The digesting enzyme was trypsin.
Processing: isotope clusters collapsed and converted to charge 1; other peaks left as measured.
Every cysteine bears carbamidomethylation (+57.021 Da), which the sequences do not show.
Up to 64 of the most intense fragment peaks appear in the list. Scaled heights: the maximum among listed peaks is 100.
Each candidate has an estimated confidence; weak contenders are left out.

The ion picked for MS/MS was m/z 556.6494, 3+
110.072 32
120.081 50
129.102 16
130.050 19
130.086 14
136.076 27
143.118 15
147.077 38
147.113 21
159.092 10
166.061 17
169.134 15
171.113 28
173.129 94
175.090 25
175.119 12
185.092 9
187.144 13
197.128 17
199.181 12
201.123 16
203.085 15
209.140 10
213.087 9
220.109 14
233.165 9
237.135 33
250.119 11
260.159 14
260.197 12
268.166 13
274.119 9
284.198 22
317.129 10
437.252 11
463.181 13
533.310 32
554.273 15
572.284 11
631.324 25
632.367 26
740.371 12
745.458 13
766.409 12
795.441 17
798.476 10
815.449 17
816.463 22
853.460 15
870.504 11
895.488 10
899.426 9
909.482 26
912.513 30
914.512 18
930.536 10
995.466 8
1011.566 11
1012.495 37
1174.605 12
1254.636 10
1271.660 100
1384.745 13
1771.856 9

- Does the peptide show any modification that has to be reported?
  No reportable modification.

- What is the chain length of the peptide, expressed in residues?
  The peptide is 15 residues long.

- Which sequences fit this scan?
  VALLPDENASELIKR (99%)

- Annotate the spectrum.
  143.118 a2; 171.113 b2; 175.119 y1; 284.198 b3; 745.458 y6; 798.476 y7-H2O; 930.536 y8; 1174.605 y10; 1254.636 y11-NH3; 1271.660 y11; 1384.745 y12

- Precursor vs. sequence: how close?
  Since the calculated m/z is 556.6491, the error works out to +0.6 ppm.

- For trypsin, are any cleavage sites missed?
  It contains 1, located after K14.

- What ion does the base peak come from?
  mz=1271.660; ion=y11; description=the last 11 residues (PDENASELIKR), charge 1+